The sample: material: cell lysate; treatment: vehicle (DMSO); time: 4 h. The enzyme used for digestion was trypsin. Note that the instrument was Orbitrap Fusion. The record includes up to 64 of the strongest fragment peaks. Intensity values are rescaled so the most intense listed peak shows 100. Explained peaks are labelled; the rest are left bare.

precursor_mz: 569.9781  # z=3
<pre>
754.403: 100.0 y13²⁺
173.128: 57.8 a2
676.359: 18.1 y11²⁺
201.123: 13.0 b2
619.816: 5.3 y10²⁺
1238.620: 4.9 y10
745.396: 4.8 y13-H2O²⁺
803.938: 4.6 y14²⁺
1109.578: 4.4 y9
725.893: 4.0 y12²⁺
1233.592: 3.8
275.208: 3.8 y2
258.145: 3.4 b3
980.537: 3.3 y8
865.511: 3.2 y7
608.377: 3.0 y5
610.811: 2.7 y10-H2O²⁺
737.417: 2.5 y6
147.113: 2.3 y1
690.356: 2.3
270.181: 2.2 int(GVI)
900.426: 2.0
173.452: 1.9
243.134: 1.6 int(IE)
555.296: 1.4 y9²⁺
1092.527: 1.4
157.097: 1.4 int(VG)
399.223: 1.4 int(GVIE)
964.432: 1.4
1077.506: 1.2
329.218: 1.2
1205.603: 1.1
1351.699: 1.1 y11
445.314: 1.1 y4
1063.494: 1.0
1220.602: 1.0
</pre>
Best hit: TVGVIEEDKEYGIKK
Match confidence: 0.99
Calculated monoisotopic mass: 1706.9091 Da | Precursor mass error: +2.0 ppm | Matched intensity: 93% | Stretches of unproven order: G12-I13